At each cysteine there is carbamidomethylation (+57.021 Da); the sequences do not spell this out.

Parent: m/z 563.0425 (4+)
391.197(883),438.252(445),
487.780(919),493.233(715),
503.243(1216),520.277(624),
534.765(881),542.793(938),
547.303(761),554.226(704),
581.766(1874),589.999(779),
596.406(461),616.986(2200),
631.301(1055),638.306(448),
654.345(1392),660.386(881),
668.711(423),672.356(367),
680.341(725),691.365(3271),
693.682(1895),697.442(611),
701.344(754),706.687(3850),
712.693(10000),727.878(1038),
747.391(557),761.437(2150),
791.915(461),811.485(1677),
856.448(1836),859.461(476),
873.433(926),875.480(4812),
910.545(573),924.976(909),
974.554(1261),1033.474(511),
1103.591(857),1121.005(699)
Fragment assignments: {"391.197": "y3+", "487.780": "y8++", "547.303": "y4+", "616.986": "y15+++", "638.306": "b11++", "654.345": "y11++", "660.386": "y5+", "693.682": "y17+++", "697.442": "y6-CH4SO+", "712.693": "y18+++", "727.878": "y12++", "761.437": "y6+", "811.485": "y7-CH4SO+", "856.448": "y14++", "875.480": "y7+", "910.545": "y8-CH4SO+", "924.976": "y15++", "974.554": "y8+", "1103.591": "y9+"}
Top candidate: IGTEHEKFGFEVNTLRPM[+15.9949]K (confidence 0.99)
PTMs: oxidation on M18
Molecular formula: C100H157N27O30S
Error: +4.4 ppm
Intensity explained: 61%
Backbone bonds with an ion: 13 of 18
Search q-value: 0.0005
Neutral mass: 2248.141 Da
Residues the ladder does not order: T3-E4, E6-K7, G9-F10, P17-K19

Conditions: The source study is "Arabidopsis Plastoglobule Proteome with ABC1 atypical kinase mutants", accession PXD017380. Source organism: Arabidopsis thaliana. Sample details: strain: Col-0; time: 2.5 weeks growth; medium: soil, 16 hour photoperiod. Cleaved with trypsin. Acquired on Q Exactive.